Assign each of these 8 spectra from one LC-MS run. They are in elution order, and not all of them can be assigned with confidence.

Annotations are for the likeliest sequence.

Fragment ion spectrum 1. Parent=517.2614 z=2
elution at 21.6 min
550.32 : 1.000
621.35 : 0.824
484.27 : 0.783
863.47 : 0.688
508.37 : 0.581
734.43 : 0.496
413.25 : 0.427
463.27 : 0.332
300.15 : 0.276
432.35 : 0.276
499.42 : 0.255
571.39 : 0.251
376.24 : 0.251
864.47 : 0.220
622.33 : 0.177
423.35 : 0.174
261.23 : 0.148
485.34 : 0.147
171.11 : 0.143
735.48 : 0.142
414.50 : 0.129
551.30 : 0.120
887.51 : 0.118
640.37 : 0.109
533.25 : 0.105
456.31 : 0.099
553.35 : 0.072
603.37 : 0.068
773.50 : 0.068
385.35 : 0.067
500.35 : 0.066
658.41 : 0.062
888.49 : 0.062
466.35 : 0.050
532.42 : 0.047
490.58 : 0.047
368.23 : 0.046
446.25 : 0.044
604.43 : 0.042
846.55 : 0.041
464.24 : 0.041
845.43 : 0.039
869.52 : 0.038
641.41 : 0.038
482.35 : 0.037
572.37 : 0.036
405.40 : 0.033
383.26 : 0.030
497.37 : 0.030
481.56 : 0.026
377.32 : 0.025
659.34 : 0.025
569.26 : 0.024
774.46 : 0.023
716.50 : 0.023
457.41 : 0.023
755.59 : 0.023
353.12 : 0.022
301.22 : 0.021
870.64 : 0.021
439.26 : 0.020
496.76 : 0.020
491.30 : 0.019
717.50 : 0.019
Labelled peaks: 261.23 = y2 +NK; 376.24 = y3 +N(+0.98); 463.27 = y4 +S; 550.32 = y5 +S; 621.35 = y6 +A; 734.43 = y7 +L; 863.47 = y8 +E; 432.35 = y8++; 171.11 = b2 +AV; 300.15 = b3 +E; 413.25 = b4 +L; 484.27 = b5 +A; 571.39 = b6 +S; 658.41 = b7 +S; 773.50 = b8 +N(+0.98); 887.51 = b9 +N; 446.25 = y4-NH3; 533.25 = y5-NH3; 603.37 = y6-H2O; 716.50 = y7-H2O; 845.43 = y8-H2O; 423.35 = y8-H2O++; 466.35 = b5-H2O; 553.35 = b6-H2O; 640.37 = b7-H2O; 869.52 = b9-H2O; 385.35 = a4; 456.31 = a5; 508.37 = p-H2O++; 377.32 = y3 iso1; 464.24 = y4 iso1; 485.34 = b5 iso1; 551.30 = y5 iso1; 572.37 = b6 iso1; 622.33 = y6 iso1; 641.41 = b7-H2O iso1; 659.34 = b7 iso1; 735.48 = y7 iso1; 774.46 = b8 iso1; 864.47 = y8 iso1; 870.64 = b9-H2O iso1; 888.49 = b9 iso1
Proposed sequence: AVELASSN(+0.98)NK [95%]; alternatively AVELASSNN(+0.98)K [5%]
The site of the modification is ambiguous.

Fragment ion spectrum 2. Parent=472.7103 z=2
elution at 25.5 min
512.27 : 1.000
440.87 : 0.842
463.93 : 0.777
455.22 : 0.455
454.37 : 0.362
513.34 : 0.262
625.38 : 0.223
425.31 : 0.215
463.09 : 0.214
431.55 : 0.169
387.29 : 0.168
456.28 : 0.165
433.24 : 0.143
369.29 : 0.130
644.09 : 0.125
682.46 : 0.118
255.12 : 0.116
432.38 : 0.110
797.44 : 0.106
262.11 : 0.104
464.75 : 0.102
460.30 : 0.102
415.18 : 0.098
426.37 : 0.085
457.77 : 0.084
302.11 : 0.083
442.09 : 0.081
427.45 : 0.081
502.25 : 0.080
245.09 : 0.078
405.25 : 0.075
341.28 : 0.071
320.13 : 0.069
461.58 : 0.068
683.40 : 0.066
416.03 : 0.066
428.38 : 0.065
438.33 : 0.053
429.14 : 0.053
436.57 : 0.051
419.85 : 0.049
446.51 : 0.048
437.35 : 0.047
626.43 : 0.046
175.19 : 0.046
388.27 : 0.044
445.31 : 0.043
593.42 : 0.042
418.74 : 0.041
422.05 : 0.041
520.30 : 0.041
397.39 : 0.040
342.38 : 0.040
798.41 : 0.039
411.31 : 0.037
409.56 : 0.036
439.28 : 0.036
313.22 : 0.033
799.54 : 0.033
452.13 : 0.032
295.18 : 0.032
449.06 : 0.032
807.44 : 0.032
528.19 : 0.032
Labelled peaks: 175.19 = y1 +R; 262.11 = y2 +S; 425.31 = y3 +Y; 512.27 = y4 +S; 625.38 = y5 +I; 313.22 = y5++; 682.46 = y6 +G; 797.44 = y7 +N(+0.98); 320.13 = b3 +M(+15.99)N(+0.98)G; 433.24 = b4 +I; 520.30 = b5 +S; 302.11 = b3-H2O; 415.18 = b4-H2O; 502.25 = b5-H2O; 405.25 = a4; 463.93 = p-H2O++; 426.37 = y3 iso1; 513.34 = y4 iso1; 626.43 = y5 iso1; 798.41 = y7 iso1
Proposed sequence: M(+15.99)N(+0.98)GISYSR [99%]

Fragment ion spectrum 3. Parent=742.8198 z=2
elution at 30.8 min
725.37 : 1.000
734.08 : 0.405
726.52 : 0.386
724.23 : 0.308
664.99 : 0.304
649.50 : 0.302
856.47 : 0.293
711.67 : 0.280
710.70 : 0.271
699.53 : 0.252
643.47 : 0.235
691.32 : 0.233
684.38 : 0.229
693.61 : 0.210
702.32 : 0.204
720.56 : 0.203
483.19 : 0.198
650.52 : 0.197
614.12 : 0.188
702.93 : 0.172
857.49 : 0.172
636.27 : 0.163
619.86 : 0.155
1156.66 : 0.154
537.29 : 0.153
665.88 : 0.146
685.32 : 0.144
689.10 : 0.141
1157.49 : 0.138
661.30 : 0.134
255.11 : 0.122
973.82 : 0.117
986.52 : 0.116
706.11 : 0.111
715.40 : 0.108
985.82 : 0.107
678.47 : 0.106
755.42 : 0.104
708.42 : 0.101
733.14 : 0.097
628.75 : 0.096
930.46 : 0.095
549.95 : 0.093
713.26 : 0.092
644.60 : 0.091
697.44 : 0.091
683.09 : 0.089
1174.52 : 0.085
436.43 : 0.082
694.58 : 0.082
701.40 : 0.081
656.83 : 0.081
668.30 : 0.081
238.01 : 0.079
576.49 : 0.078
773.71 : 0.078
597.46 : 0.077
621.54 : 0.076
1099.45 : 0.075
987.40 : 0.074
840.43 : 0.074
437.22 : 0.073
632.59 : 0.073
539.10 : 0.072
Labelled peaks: 537.29 = y4; 684.38 = y5 +F; 755.42 = y6 +A; 856.47 = y7 +T; 1099.45 = y9 +NE; 1156.66 = y10 +G; 664.99 = y12++ +GN(+0.98); 693.61 = y13++ +G; 483.19 = b6-NH3; 713.26 = b8-NH3; 930.46 = b10-H2O; 1174.52 = b12-NH3; 734.08 = p-H2O++; 857.49 = y7 iso1; 1157.49 = y10 iso1
Proposed sequence: VGGN(+0.98)GNETAFNEM(+15.99)K [90%]

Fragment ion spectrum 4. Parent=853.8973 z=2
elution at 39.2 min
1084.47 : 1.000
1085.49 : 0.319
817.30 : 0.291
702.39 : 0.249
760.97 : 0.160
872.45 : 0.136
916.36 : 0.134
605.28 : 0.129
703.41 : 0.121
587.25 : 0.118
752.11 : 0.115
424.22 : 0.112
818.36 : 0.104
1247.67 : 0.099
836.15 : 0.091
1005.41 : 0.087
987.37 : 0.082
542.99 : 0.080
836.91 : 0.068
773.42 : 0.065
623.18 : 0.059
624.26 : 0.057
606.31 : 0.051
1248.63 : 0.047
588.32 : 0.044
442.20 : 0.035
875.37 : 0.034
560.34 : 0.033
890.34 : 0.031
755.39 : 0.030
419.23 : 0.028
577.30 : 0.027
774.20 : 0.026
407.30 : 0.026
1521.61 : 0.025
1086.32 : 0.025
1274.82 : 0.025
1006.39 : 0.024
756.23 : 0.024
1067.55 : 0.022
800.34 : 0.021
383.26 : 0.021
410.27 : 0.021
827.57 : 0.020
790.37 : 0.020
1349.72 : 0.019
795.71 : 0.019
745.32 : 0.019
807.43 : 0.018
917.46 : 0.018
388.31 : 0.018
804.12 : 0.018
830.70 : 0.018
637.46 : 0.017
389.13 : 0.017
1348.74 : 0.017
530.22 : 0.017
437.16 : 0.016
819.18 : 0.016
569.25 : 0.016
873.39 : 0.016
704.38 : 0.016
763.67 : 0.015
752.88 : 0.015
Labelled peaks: 605.28 = y5; 817.30 = y7 +DP; 916.36 = y8 +V; 1084.47 = y10 +PA; 1247.67 = y11 +Y; 760.97 = y14++ +N(+0.98)GT; 623.18 = b6; 890.34 = b9 +PAV; 1005.41 = b10 +D; 587.25 = y5-H2O; 800.34 = y7-NH3; 1067.55 = y10-NH3; 442.20 = b5-H2O; 773.42 = b8-H2O; 872.45 = b9-H2O; 702.39 = y6 or b7-H2O; 987.37 = y9 or b10-H2O; 588.32 = y5-H2O iso1; 818.36 = y7 iso1; 917.46 = y8 iso1; 1006.39 = b10 iso1; 1085.49 = y10 iso1; 1248.63 = y11 iso1
Proposed sequence: SVN(+0.98)GTYPAVDPENTNK [95%]

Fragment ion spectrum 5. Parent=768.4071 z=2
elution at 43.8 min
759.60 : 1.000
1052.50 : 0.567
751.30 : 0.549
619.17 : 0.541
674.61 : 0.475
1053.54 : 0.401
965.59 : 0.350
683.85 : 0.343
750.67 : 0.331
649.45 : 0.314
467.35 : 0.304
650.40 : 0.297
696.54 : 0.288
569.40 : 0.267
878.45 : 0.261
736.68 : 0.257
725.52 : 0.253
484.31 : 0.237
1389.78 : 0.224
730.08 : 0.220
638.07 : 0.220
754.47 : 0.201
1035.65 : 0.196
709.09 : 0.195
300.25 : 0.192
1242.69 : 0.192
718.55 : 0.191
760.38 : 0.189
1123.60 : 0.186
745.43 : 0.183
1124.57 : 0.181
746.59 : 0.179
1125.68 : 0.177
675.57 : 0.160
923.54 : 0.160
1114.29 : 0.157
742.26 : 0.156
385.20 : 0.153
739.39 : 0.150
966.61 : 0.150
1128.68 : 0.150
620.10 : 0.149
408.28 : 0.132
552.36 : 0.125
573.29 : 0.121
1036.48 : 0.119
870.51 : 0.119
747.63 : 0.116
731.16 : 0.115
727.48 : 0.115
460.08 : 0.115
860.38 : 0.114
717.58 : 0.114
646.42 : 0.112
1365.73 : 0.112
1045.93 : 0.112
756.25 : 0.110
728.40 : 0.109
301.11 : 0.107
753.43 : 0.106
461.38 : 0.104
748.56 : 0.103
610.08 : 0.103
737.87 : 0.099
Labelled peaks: 408.28 = y3 +NFK; 649.45 = y5 +KL; 878.45 = y7 +NN(+0.98); 965.59 = y8 +S; 1052.50 = y9 +S; 1123.60 = y10 +A; 619.17 = y11++ +L; 1365.73 = y12 +E; 683.85 = y12++; 300.25 = b3 +AVE; 484.31 = b5 +LA; 1128.68 = b11; 1242.69 = b12 +N; 1389.78 = b13 +F; 1035.65 = y9-NH3; 674.61 = y12-H2O++; 754.47 = b8-H2O; 870.51 = b9-NH3; 385.20 = a4; 759.60 = p-H2O++; 966.61 = y8 iso1; 1036.48 = y9-NH3 iso1; 1053.54 = y9 iso1
Proposed sequence: AVELASSNN(+0.98)KLNFK [50%]; alternatively AVELASSN(+0.98)NKLNFK [45%]
The site of the modification is ambiguous.

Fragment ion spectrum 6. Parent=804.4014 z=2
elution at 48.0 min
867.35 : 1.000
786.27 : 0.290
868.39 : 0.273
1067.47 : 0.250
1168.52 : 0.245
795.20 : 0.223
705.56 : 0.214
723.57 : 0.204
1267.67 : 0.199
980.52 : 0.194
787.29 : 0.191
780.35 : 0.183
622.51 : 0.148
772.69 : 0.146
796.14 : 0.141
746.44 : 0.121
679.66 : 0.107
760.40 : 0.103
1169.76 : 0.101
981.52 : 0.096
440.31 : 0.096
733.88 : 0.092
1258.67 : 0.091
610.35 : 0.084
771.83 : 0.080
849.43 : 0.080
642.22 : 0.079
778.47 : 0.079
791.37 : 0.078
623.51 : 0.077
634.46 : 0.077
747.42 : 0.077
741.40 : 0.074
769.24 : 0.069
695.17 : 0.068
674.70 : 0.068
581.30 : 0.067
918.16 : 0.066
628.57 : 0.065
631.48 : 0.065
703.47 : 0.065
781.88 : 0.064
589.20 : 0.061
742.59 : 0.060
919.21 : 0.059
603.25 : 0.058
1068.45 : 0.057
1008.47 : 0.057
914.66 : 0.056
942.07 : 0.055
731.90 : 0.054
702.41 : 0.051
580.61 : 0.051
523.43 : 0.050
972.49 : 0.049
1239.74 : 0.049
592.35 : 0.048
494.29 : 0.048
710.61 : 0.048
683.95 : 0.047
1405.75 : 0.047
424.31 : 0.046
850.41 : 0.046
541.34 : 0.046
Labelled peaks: 494.29 = y4; 581.30 = y5 +S; 695.17 = y6 +N; 867.35 = y8 +GD; 980.52 = y9 +I; 1067.47 = y10 +S; 1168.52 = y11 +T; 1267.67 = y12 +V; 634.46 = y12++; 683.95 = y13++ +V; 440.31 = b5; 541.34 = b6 +T; 741.40 = b8 +SI; 849.43 = y8-H2O; 523.43 = b6-H2O; 610.35 = b7-H2O; 1239.74 = b13-H2O; 868.39 = y8 iso1; 981.52 = y9 iso1; 1068.45 = y10 iso1
Proposed sequence: GALVVTSIGDNSE(+14.02)M(+15.99)GK [85%]

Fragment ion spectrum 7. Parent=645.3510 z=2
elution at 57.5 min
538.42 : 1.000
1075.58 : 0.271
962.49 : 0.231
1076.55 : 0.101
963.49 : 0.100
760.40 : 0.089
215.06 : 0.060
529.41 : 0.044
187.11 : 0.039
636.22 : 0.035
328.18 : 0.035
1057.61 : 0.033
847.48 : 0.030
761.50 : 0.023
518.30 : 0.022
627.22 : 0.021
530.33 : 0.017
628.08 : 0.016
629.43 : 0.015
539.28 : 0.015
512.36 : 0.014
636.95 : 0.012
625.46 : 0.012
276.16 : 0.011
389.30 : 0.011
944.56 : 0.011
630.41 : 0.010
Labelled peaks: 276.16 = y2 +TR; 389.30 = y3 +I; 518.30 = y4 +E; 760.40 = y6 +IE; 847.48 = y7 +S; 962.49 = y8 +N(+0.98); 1075.58 = y9 +L; 538.42 = y9++; 215.06 = b2 +TI; 328.18 = b3 +L; 530.33 = b5 +N(+0.98)S; 1057.61 = y9-H2O; 529.41 = y9-H2O++; 187.11 = a2; 636.22 = p-H2O++; 761.50 = y6 iso1; 963.49 = y8 iso1; 1076.55 = y9 iso1
Proposed sequence: TILN(+0.98)SIEEITR [99%]

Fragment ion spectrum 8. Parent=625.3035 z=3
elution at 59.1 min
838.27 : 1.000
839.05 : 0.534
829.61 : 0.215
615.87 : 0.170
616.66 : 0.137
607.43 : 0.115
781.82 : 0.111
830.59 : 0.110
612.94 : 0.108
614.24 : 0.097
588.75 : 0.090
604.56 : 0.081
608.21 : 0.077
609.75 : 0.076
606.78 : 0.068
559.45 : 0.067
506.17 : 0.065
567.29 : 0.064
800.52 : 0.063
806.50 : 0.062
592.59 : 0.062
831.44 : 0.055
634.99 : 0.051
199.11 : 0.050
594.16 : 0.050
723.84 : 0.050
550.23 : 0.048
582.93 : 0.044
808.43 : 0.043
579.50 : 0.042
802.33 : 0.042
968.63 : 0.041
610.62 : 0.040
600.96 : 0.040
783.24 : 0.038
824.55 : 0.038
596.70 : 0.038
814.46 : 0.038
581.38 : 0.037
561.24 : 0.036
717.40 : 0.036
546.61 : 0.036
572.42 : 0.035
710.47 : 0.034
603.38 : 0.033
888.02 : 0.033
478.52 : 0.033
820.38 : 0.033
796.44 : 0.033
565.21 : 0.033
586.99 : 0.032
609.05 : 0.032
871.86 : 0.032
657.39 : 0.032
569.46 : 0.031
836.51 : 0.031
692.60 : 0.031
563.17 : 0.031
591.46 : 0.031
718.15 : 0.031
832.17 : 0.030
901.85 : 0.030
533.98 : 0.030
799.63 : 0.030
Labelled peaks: 506.17 = y4; 567.29 = y10++; 717.40 = y12++ +YH; 781.82 = y13++ +E; 838.27 = y14++ +L; 888.02 = y15++ +V; 199.11 = b2 +VV; 604.56 = b5 +LEY; 968.63 = b8 +HLN; 829.61 = y14-H2O++
Proposed sequence: VVLEYHLNVN(+0.98)GEDDTR [75%]; alternatively VVLEYHLN(+0.98)VNGEDDTR [20%]
The site of the modification is ambiguous.

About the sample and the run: Sampled organism(s): Clostridioides difficile 050-P50-2011. The study examines how Clostridioides difficile adapts to iron limitation and what role the ferric uptake regulator Fur plays, using transcriptomics, proteomics and metabolomics. Wild type and a fur mutant were grown in minimal medium with low (0.2 µM) or high (15 µM) iron and harvested in exponential phase. Cells lysed by sonication in urea/thiourea/CHAPS buffer, acetone precipitation, SDS-PAGE with lanes cut into 10 slices, in-gel trypsin digestion; nanoLC (self-packed C18, 80 min acetic acid/acetonitrile gradient) on an Orbitrap Elite. Sample details: material: cells (cytoplasmic proteome); genotype: wild type; treatment: low iron; dose: 0.2 µM iron; time: exponential growth phase; medium: Clostridium difficile minimal medium (CDMM). The digesting enzyme was trypsin. Acquired on LTQ Orbitrap Elite with CID. Low-resolution MS/MS; allow 0.5 m/z on fragment masses.